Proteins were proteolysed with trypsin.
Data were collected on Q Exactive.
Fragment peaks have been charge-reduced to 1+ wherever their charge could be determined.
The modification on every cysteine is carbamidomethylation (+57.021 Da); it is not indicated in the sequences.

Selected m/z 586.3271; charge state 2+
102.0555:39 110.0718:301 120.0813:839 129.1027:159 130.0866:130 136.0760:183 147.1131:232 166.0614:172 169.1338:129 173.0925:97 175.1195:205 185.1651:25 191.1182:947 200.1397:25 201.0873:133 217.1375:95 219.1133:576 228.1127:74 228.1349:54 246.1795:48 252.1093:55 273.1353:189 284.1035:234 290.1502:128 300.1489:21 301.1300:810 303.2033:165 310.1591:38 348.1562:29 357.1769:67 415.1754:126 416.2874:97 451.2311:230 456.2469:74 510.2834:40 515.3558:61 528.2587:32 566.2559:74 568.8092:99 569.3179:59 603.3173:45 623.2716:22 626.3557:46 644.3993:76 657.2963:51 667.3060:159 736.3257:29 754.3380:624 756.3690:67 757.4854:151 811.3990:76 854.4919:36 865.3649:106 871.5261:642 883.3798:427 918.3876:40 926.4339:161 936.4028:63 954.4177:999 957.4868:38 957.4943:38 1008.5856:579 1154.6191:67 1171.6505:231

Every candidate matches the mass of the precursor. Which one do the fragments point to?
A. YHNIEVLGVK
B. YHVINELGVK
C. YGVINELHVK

The peptide is YHNIEVLGVK (A). The matched b and y ions number 14 for A, 8 for B and 3 for C.

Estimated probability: 99%
Annotated peaks: 301.13 [b2], 871.53 [y8], 1008.59 [y9], 110.07 [immonium H], 147.11 [y1], 1171.65 [p], 273.14 [a2], 136.08 [immonium Y], 303.20 [y3], 129.10 [y1-H2O], 757.49 [y7], 130.09 [y1-NH3], 415.18 [b3], 416.29 [y4], 644.40 [y6], 456.25 [internal-NIEV], 357.18 [internal-NIE], 756.37 [b6], 515.36 [y5], 657.30 [b5], 246.18 [y2], 102.06 [immonium E], 854.49 [y8-NH3], 528.26 [b4]